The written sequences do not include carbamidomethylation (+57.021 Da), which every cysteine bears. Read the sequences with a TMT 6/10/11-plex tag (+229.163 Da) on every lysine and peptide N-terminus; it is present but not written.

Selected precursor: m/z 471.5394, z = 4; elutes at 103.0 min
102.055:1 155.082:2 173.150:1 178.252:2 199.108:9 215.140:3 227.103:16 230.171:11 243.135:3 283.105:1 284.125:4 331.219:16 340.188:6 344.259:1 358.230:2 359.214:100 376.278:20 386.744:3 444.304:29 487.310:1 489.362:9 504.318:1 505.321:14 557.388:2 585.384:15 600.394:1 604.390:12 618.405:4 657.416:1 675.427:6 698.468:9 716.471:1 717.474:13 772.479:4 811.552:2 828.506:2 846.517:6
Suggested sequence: ELLIIEGNPGEIK (confidence 0.99)
Calculated mass: 1882.1181 Da
Mass error: +5.5 ppm
Matched intensity: 73%
Protein's organism: Desulfitobacterium hafniense
Measured neutral mass: 1882.128 Da
Annotated peaks:
- y1, 376.278
- y2, 489.362
- y3, 618.405
- y4, 675.427
- y5, 772.479
- y5²⁺, 386.744
- b1, 359.214
- b3, 585.384
- b4, 698.468
- b5, 811.552
- y3-H2O, 600.394
- y4-H2O, 657.416
- a1, 331.219
- a2, 444.304
- a3, 557.388
- int(PG), 155.082
- int(IE-CO), 215.140
- int(IE), 243.135
- int(PGE), 284.125
- Imm-E, 102.055
- tag ion, 230.171

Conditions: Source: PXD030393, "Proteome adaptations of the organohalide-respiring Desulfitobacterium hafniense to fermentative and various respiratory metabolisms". The analysed material came from Desulfitobacterium hafniense DCB-2. The sample: strain: DCB-2; material: cells; extract: OFF-Gel peptide fraction; fraction: 01. Digestion protease: trypsin. The mass spectrometer used was Orbitrap Fusion Lumos, with HCD as the fragmentation method.